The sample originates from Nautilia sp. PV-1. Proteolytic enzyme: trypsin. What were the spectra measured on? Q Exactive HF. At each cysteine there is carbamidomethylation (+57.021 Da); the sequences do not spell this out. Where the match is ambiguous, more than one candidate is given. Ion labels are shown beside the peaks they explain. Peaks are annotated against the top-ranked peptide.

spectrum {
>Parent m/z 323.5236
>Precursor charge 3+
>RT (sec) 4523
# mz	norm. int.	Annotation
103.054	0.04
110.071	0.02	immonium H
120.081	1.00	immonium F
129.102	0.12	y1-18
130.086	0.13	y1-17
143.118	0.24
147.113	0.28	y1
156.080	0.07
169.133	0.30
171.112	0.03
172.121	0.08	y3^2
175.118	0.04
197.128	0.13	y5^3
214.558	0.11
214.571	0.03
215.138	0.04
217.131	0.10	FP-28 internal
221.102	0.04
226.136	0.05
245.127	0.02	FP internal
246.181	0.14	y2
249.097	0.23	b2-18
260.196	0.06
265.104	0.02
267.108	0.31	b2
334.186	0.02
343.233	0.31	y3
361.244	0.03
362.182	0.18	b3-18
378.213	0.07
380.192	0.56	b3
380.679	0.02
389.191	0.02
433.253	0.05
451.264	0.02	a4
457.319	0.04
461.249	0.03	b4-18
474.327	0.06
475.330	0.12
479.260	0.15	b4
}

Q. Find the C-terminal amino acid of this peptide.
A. Lysine, i.e. K.

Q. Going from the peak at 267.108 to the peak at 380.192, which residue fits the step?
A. Gap: 113.084 | Match: leucine or isoleucine (L/I) | Residue mass: 113.084

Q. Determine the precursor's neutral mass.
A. 967.549 Da, the result of (m/z minus 1.00728) times 3.

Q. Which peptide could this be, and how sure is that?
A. EHLVFPVK (0.99)